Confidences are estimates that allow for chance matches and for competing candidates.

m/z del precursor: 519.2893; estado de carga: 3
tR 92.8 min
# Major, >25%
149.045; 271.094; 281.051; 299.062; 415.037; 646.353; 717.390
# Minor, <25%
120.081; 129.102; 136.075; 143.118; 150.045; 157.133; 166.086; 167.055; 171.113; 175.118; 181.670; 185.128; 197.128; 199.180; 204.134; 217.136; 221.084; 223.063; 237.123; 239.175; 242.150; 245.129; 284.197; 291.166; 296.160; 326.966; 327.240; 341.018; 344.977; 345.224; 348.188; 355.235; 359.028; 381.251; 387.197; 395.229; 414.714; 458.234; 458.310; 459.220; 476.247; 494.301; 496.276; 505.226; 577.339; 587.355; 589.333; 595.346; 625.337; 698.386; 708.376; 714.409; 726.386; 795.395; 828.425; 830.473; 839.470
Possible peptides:
* TPPTVVMLAGLQGSGK (prob. 0.98)
Theoretical neutral mass: 1554.8440 Da; Share of listed intensity explained: 34%; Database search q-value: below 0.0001; Protein match: Signal recognition particle protein (ffh, P9WGD7); Species: Mycobacterium tuberculosis; Measured neutral mass: 1554.846 Da; Stretches of unproven order: T1-P3, T4-V5, G15-K16
Ions assigned: 129.102: y1-H2O, 166.086: y4-NH3 2+, 171.113: a2, 204.134: y2, 242.150: internal LAG, 291.166: y3, 296.160: b3, 348.188: y4, 355.235: internal LAGL, 395.229: internal PPTV, 458.234: y5-H2O, 459.220: y5-NH3, 476.247: y5, 494.301: internal PPTVV, 496.276: b5, 577.339: b6-H2O, 589.333: y6, 595.346: b6, 625.337: internal PPTVVM, 646.353: y7, 698.386: a7, 708.376: b7-H2O, 717.390: y8, 726.386: b7, 830.473: y9, 839.470: b8

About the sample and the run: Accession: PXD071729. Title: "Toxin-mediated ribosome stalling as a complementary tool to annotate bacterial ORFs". The biological source of the sample is Mycobacterium tuberculosis H37Rv. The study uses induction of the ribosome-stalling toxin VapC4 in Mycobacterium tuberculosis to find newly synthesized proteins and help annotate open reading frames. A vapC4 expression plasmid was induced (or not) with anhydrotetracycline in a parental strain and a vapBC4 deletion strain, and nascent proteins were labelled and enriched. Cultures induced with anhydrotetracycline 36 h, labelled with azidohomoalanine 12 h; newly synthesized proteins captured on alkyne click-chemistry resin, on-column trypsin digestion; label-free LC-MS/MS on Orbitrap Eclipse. Cleavage enzyme: trypsin. MS/MS acquired on Orbitrap Eclipse.